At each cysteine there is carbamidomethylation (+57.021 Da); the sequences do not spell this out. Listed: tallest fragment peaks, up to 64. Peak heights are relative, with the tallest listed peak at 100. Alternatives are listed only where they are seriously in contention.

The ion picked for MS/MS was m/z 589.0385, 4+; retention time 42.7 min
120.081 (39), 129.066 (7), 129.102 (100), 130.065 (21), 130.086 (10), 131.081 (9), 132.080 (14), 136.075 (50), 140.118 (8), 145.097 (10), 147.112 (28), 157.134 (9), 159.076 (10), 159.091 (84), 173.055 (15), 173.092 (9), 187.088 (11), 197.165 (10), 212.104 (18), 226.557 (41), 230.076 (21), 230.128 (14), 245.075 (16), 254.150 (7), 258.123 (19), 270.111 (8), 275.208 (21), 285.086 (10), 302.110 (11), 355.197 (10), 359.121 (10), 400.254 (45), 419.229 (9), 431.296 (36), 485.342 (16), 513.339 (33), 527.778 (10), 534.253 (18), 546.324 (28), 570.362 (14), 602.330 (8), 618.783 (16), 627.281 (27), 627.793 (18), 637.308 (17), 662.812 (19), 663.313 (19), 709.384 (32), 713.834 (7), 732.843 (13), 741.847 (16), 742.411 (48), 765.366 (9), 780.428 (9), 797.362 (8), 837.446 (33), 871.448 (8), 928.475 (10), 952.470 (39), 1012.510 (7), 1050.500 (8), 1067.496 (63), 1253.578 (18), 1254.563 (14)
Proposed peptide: KLSAIGGDEGTAWDDGAYDGVKK
Match confidence: 99%
Modified residues: none; Elemental formula: C102H157N27O37; Share of listed intensity explained: 75%; Bond coverage: 17 of 22; Residues whose order the peaks leave open: K1-A4, G7-D8, G20-V21
Fragment ions:
120.081 39 none
129.066 7 internal GA
129.102 100 y1-H2O
130.065 21 none
130.086 10 y1-NH3
131.081 9 internal SA-CO
132.080 14 none
136.075 50 imm(Y)
140.118 8 none
145.097 10 internal TA-CO
147.112 28 y1
157.134 9 none
159.076 10 internal SA
159.091 84 imm(W)
173.055 15 internal GD
173.092 9 internal TA
187.088 11 none
197.165 10 none
212.104 18 none
226.557 41 none
230.076 21 internal GGD
230.128 14 internal AW-CO
245.075 16 internal DE
254.150 7 none
258.123 19 internal AW
270.111 8 none
275.208 21 y2
285.086 10 none
302.110 11 none
355.197 10 y6²⁺
359.121 10 internal GGDE
400.254 45 b4
419.229 9 y8²⁺
431.296 36 y4
485.342 16 a5
513.339 33 b5
527.778 10 none
534.253 18 y10²⁺
546.324 28 y5
570.362 14 b6
602.330 8 none
618.783 16 y11-NH3²⁺
627.281 27 none
627.793 18 none
637.308 17 none
662.812 19 y12²⁺
663.313 19 y12²⁺ isotope
709.384 32 y6
713.834 7 none
732.843 13 y14-H2O²⁺
741.847 16 y14²⁺
742.411 48 b8
765.366 9 none
780.428 9 y7
797.362 8 y15-H2O²⁺
837.446 33 y8
871.448 8 b9
928.475 10 b10
952.470 39 y9
1012.510 7 none
1050.500 8 none
1067.496 63 y10
1253.578 18 y11
1254.563 14 none

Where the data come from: Organism(s): Arabidopsis thaliana. The digestion used trypsin. Precursors were fragmented using HCD; instrument: Orbitrap Exploris 480.